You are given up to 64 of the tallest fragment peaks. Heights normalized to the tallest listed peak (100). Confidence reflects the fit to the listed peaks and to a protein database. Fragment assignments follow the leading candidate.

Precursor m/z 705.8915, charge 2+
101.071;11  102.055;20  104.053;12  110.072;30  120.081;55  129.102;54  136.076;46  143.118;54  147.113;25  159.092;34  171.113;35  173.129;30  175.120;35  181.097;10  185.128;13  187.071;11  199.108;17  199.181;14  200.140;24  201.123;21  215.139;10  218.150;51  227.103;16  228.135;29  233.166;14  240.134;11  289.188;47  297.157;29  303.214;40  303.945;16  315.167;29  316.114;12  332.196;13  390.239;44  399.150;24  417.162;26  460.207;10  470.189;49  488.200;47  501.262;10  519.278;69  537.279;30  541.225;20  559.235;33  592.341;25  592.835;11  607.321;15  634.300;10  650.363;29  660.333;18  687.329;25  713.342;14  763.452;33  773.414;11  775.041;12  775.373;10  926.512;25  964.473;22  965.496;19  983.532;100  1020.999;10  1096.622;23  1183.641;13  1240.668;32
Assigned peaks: [(175.120, "y1"), (537.279, "y4"), (650.363, "y5"), (763.452, "y6"), (926.512, "y7"), (983.532, "y8"), (1096.622, "y9"), (1183.641, "y10"), (1240.668, "y11"), (171.113, "b2"), (228.135, "b3"), (315.167, "b4"), (297.157, "b4-H2O"), (143.118, "a2"), (200.140, "a3"), (390.239, "int YLL"), (120.081, "immonium F"), (136.076, "immonium Y")]
Suggested sequence: AVGSIGYLLFTNR
Match probability: 99%
PTMs: none | Chemical formula: C65H103N17O18 | Monoisotopic mass: 1409.7667 Da | Precursor error: +1.2 ppm | Bond coverage: 9 of 12 | Protein match: Low-density lipoprotein receptor (Ldlr, P35951) | Precursor neutral mass: 1409.768 Da

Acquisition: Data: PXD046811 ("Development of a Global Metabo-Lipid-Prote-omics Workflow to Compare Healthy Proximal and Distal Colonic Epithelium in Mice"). organism=Mus musculus. Sample conditions: genotype: wild type; health: healthy. Digestion protease: trypsin. Instrument and fragmentation method: Q Exactive HF-X, HCD.